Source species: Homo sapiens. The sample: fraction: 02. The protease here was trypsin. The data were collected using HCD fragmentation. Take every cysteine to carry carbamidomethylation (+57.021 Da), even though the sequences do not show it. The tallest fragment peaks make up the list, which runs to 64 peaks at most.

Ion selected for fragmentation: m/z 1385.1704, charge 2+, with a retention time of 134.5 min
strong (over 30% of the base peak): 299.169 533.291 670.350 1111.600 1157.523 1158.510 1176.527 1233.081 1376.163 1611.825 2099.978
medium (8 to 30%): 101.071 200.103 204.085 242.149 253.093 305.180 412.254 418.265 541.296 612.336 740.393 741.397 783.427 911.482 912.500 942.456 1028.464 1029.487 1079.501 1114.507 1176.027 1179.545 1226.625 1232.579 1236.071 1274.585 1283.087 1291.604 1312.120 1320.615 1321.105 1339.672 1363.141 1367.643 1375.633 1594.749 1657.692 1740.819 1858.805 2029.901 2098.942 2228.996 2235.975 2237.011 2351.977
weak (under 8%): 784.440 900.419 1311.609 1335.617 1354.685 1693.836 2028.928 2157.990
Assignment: VAQLEAQCQ(deam)EPCKDTVQIHDITGK, 55% or VAQLEAQCQEPCKDTVQIHDITGK with an M+1 precursor, 35%
Source protein: Fibrinogen gamma chain (FGG, P02679); Position in protein: 154-177; Organism: Homo sapiens; Neutral mass: 2768.326 Da
Fragment matches for the first candidate: 101.071 is imm Q, 200.103 is int(AQ), 242.149 is int(QL), 253.093 is int(HD), 299.169 is b3, 305.180 is y3, 412.254 is b4, 418.265 is y4, 533.291 is y5, 541.296 is b5, 612.336 is b6, 670.350 is y6, 740.393 is b7, 783.427 is y7, 900.419 is b8, 911.482 is y8, 1029.487 is b9, 1079.501 is y18^2, 1111.600 is y10, 1158.510 is b10, 1176.527 is b20^2, 1179.545 is y20^2, 1226.625 is y11, 1233.081 is b21^2, 1236.071 is y21^2, 1274.585 is b22-H2O^2, 1291.604 is y22-NH3^2, 1312.120 is b23^2, 1335.617 is y23^2, 1376.163 is prec-H2O^2, 1611.825 is y14, 1858.805 is b16, 2029.901 is y17, 2099.978 is b18, 2157.990 is y18, 2228.996 is y19, 2237.011 is b19